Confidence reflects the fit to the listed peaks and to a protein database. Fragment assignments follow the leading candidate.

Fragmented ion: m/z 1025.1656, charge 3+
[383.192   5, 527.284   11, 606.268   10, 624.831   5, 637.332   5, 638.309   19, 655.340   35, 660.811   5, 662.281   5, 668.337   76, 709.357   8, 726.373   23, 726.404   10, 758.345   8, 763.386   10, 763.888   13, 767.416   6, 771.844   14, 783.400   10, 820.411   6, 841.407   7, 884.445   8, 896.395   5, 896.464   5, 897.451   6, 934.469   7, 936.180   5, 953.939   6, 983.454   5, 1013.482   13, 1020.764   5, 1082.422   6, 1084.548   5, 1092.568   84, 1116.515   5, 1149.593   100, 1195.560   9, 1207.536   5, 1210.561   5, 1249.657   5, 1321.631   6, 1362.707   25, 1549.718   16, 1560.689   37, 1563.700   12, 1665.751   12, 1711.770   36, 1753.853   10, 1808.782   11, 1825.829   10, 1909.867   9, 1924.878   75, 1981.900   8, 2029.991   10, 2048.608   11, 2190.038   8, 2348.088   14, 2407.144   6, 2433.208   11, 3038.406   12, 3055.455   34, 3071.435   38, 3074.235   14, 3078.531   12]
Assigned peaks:
- 1149.593: y11
- 1092.568: y10
- 668.337: y6
- 1924.878: b17
- 1711.770: b15
- 655.340: b6
- 1362.707: y13
- 726.373: b7
- 638.309: b6-NH3
- 2348.088: y21
- 763.888: y14++ iso1
- 527.284: b5
- 1808.782: b16-NH3
- 763.386: y14++
- 783.400: b8
- 1825.829: b16
- 2029.991: y18
- 1753.853: y16
- 1981.900: b18
- 884.445: b9
- 2190.038: y19
- 709.357: b7-NH3
- 767.416: y7
- 1321.631: y24-H2O++
- 820.411: y15++
- 1207.536: b11
- 637.332: b6-H2O
- 896.464: y8
- 624.831: y12++
- 383.192: int. GPVE
Proposed peptide: VAENLQAGTC[Carbamidomethyl]YINNYNVGPVEVPFGGYK
Assignment confidence: confident, 99%
Alternatives: none
Mods: carbamidomethylation on C10 | Molecular formula: C138H205N35O43S | Calculated monoisotopic mass: 3072.4651 Da | Explained intensity: 64% | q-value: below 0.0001 | Residues the ladder does not order: V1-L5, P19-V20, P23-K28

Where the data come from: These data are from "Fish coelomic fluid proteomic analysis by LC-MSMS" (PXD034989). Digestion was done with trypsin. Mass spectrometer used: timsTOF Pro.